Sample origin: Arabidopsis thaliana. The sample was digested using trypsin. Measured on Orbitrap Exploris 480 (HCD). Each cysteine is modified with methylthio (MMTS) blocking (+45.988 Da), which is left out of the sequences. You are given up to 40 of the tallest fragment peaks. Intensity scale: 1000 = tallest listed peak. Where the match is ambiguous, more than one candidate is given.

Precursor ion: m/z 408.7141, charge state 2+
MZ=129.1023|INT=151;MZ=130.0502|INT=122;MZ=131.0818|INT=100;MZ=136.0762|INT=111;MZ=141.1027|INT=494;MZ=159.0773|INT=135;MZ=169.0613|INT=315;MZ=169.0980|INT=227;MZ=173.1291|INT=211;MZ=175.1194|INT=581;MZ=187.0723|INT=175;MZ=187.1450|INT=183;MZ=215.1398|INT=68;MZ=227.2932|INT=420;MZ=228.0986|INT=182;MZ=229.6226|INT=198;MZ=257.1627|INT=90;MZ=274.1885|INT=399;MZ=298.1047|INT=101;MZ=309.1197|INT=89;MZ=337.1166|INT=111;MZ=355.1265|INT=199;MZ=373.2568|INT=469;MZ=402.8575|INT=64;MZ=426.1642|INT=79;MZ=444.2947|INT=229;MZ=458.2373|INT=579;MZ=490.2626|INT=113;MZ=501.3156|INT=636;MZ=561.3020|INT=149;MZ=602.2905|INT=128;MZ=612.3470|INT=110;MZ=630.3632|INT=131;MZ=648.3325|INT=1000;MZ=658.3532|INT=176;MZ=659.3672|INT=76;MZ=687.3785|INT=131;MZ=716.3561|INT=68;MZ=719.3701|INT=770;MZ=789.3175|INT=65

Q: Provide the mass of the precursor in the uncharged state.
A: 815.414 Da [(m/z − 1.00728) × 2].

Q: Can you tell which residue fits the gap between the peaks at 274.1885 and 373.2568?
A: For a gap of 99.0683, the match is valine (V), with residue mass 99.0684.

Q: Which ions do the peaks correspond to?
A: 175.12 y1 | 274.19 y2 | 373.26 y3 | 444.29 y4 | 501.32 y5 | 630.36 y6 | 687.38 y7 | 187.07 b2 | 257.16 y2-NH3 | 612.35 y6-H2O | 169.06 b2-H2O | 298.10 b3-H2O | 355.13 b4-H2O | 426.16 b5-H2O | 159.08 a2

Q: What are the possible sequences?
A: {"EGEGAVVR": "secure"}

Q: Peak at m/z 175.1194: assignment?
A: Ion: y1. m/z: 175.1194. Corresponds to the last residue (R), charge 1+.